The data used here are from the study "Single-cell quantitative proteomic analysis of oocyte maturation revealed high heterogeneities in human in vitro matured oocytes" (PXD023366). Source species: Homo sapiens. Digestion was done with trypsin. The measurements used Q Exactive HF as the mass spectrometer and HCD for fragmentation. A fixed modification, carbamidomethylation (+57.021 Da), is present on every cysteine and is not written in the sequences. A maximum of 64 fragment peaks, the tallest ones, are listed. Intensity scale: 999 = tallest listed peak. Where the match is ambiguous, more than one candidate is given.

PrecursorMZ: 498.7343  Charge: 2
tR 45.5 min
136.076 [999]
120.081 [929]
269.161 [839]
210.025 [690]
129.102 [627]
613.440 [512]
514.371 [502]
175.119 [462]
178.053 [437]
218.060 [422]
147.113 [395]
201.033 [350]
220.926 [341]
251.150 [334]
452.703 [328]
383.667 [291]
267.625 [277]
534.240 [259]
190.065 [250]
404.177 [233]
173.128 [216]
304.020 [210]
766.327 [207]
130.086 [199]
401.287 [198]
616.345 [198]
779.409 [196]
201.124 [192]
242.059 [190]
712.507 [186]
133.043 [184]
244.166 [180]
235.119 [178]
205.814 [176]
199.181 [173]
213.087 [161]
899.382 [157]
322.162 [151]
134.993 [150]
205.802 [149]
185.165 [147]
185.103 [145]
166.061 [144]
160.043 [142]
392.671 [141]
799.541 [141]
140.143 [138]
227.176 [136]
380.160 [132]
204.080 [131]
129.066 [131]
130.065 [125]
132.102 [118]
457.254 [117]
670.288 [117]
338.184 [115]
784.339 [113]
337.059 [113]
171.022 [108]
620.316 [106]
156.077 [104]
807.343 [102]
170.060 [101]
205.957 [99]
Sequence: GCYSFIHL
ID confidence: tentative
Other contenders: -
Marked peaks: 120.081 = imm F; 132.102 = y(1); 133.043 = imm C(cam); 136.076 = imm Y; 190.065 = a(2); 218.060 = b(2); 251.150 = y(2)-H2O; 269.161 = y(2); 616.345 = y(5); 779.409 = y(6)